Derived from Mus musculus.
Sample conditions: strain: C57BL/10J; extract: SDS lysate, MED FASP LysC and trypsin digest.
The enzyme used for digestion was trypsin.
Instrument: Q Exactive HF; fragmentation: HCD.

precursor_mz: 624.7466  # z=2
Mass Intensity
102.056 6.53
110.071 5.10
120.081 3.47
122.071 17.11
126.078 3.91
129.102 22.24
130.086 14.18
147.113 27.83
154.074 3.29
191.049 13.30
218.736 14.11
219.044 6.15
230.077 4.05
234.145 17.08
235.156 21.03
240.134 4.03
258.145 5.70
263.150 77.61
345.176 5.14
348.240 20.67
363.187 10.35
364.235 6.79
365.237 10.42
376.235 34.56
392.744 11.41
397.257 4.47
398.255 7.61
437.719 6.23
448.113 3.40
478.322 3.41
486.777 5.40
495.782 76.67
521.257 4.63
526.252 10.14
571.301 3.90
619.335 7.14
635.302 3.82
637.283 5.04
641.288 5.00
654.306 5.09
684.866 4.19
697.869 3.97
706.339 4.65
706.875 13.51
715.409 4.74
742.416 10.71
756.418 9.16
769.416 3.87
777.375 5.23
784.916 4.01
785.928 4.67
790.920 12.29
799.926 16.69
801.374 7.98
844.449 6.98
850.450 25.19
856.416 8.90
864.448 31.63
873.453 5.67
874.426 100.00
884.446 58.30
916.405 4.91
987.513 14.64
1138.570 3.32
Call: N[Deamidated]CNDFQYESK, 0.98
Mods: deamidation on N1
Chemical formula: C52H73N13O21S
Calculated mass: 1247.4765 Da
Mass error: +1.7 ppm
Matched intensity: 18%
Bonds covered: 8 of 9
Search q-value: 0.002
From protein: 14-3-3 protein eta (Ywhah, P68510)
Organism: Mus musculus
Order taken from the database: N1-C2
Fragment matches:
102.06  Imm-E
120.08  Imm-F
129.10  y1-H2O
130.09  y1-NH3
147.11  y1
191.05  a2
219.04  b2
234.15  y2
345.18  y3-H2O
363.19  y3
448.11  b4
526.25  y4
637.28  y5-NH3
654.31  y5
801.37  y6
916.41  y7